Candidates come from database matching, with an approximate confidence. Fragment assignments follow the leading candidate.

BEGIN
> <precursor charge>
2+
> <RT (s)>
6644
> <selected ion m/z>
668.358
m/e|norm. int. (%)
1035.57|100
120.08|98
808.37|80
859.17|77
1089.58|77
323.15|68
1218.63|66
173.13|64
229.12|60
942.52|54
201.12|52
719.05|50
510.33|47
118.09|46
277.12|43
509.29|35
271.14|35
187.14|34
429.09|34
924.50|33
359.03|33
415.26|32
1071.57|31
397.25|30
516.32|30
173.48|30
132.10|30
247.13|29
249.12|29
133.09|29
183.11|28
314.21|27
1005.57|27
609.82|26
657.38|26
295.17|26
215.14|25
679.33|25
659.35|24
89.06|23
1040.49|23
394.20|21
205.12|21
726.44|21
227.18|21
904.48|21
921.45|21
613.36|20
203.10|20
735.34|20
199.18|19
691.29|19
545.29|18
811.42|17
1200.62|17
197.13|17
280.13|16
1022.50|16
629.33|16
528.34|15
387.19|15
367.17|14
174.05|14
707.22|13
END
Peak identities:
* 118.09 = y1 +V
* 247.13 = y2 +E
* 394.20 = y3 +F
* 679.33 = y6 +DGI
* 808.37 = y7 +E
* 921.45 = y8 +I
* 1022.50 = y9 +T
* 201.12 = b2 +SI
* 314.21 = b3 +L
* 415.26 = b4 +T
* 528.34 = b5 +I
* 657.38 = b6 +E
* 942.52 = b9 +DGI
* 1089.58 = b10 +F
* 1218.63 = b11 +E
* 229.12 = y2-H2O
* 183.11 = b2-H2O
* 397.25 = b4-H2O
* 510.33 = b5-H2O
* 811.42 = b8-H2O
* 924.50 = b9-H2O
* 1071.57 = b10-H2O
* 1200.62 = b11-H2O
* 173.13 = a2
* 659.35 = prec-H2O^2+
* 187.14 = internal-LT-CO
* 197.13 = internal-LT-H2O
* 199.18 = internal-IL-CO
* 215.14 = internal-LT
* 227.18 = internal-IL
* 249.12 = internal-FE-CO
* 277.12 = internal-FE
* 120.08 = Imm-F
Assignment: SILTIEDGIFEV (confidence 99%)
Mods: none | Chemical formula: C61H98N12O21 | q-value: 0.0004

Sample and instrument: Sampled organism(s): Homo sapiens. The peptides under study were measured in the absence of a protease digestion step. Spectra from Orbitrap Fusion.